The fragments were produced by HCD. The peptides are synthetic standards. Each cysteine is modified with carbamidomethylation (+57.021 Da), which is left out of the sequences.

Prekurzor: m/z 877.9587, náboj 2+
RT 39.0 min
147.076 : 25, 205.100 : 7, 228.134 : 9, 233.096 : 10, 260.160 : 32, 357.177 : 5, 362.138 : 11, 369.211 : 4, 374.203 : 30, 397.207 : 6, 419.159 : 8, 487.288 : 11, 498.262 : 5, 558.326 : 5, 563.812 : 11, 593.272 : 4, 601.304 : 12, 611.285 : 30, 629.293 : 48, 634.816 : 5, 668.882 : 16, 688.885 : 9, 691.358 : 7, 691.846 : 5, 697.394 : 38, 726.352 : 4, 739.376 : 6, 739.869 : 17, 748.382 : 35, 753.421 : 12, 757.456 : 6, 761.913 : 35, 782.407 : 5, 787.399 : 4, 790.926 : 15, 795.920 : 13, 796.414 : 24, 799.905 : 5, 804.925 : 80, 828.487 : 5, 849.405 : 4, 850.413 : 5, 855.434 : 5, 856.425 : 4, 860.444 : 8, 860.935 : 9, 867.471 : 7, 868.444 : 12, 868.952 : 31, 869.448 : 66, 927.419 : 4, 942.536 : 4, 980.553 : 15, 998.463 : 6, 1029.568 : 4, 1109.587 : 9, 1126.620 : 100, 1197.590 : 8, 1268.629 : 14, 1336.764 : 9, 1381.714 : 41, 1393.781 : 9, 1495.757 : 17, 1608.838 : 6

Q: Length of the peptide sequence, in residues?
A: Residues: 17.

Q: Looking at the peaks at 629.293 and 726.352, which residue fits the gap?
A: The two peaks differ by 97.059; this matches proline (P), residue mass 97.053.

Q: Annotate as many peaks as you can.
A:
| m/z | ion |
|---|---|
| 147.076 | y1 |
| 260.160 | y2 |
| 374.203 | y3 |
| 487.288 | y4 |
| 558.326 | y5 |
| 757.456 | y7 |
| 828.487 | y8 |
| 942.536 | y9 |
| 1029.568 | y10 |
| 1126.620 | y11 |
| 563.812 | y11++ |
| 1336.764 | y13 |
| 668.882 | y13++ |
| 1393.781 | y14 |
| 697.394 | y14++ |
| 761.913 | y15++ |
| 233.096 | b2 |
| 362.138 | b3 |
| 419.159 | b4 |
| 629.293 | b6 |
| 726.352 | b7 |
| 927.419 | b9 |
| 998.463 | b10 |
| 1197.590 | b12 |
| 1268.629 | b13 |
| 634.816 | b13++ |
| 1381.714 | b14 |
| 691.358 | b14++ |
| 1495.757 | b15 |
| 748.382 | b15++ |
| 1608.838 | b16 |
| 804.925 | b16++ |
| 357.177 | y3-NH3 |
| 1109.587 | y11-NH3 |
| 688.885 | y14-NH3++ |
| 611.285 | b6-H2O |
| 739.376 | b15-H2O++ |
| 739.869 | b15-NH3++ |
| 795.920 | b16-H2O++ |
| 796.414 | b16-NH3++ |
| 205.100 | a2 |
| 601.304 | a6 |
| 868.952 | p-H2O++ |
| 869.448 | p-NH3++ |
| 228.134 | internal IN |
| 397.207 | internal EGPL |

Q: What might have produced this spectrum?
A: TMEGPLPSNAKAAINLQ 0.99

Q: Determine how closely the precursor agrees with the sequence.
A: Computed m/z 877.9589, giving -0.2 ppm error.